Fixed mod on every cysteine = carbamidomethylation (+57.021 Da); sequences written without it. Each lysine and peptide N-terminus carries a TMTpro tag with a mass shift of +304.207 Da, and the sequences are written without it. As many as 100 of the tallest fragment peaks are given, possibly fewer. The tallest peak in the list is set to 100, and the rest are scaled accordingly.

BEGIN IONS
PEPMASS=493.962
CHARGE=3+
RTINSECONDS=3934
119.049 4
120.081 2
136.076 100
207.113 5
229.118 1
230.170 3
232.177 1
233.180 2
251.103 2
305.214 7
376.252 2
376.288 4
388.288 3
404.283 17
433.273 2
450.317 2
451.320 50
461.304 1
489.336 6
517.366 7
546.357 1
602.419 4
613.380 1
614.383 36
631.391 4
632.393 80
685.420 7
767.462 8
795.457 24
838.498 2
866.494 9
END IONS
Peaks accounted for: 136.076 Y immonium; 632.393 b3; 451.320 y1; 614.383 y2; 795.457 b4; 404.283 b1; 866.494 b5; 767.462 a4; 517.366 b2; 305.214 cleaved tag; 685.420 y3; 376.288 a1; 838.498 a5; 229.118 int. LD
Peptide call: VLDYAYK
Est. probability: 99%
Competing matches: nothing close
Calculated monoisotopic mass: 1478.8630 Da
Intensity explained: 89%
Backbone bonds with an ion: 6 of 6
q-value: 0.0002
Precursor neutral mass: 1478.864 Da
Order not fixed by the main ion series: none

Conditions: The material is from Rattus norvegicus. Conditions of this sample: material: hippocampus; time: aged (70 weeks old at start); tmt mix: ethanol gavage and water gavage rats; fraction: 11. The protease here was trypsin. MS instrument: Q Exactive HF.